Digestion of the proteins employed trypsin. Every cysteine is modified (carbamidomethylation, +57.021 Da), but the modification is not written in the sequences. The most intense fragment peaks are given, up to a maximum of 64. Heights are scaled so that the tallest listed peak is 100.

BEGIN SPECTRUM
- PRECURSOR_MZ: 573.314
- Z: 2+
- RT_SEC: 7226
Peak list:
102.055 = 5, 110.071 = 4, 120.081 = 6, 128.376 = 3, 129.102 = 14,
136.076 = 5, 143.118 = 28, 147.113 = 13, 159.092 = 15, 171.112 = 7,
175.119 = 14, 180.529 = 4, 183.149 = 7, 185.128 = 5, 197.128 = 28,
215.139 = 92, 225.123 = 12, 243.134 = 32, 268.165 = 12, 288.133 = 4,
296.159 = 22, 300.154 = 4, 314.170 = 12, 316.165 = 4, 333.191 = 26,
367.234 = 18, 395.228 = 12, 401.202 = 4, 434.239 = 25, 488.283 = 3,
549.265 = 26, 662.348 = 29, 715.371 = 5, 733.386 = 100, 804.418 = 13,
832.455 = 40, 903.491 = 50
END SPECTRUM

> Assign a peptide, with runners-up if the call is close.
ELAVALDTWK
Est. probability: 99%

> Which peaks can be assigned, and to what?
y6 = 733.39, a2 = 215.14, y8 = 903.49, y7 = 832.46, b2 = 243.13, y5 = 662.35, int. AV-CO = 143.12, y2 = 333.19, y4 = 549.27, y3 = 434.24, b3-H2O = 296.16, imm(W) = 159.09, y1-H2O = 129.10, y1 = 147.11, b2-H2O = 225.12, b4-H2O = 395.23, b3 = 314.17, int. AV = 171.11, int. LA = 185.13, y6-H2O = 715.37, a1 = 102.06, int. ALDT = 401.20, int. ALD = 300.15, int. TW = 288.13, y2-NH3 = 316.17

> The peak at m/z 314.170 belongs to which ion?
The ion observed at m/z 314.170 is b3. It represents the first 3 residues (ELA), charge 1+.

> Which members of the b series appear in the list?
b2 and b3.

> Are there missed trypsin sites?
None.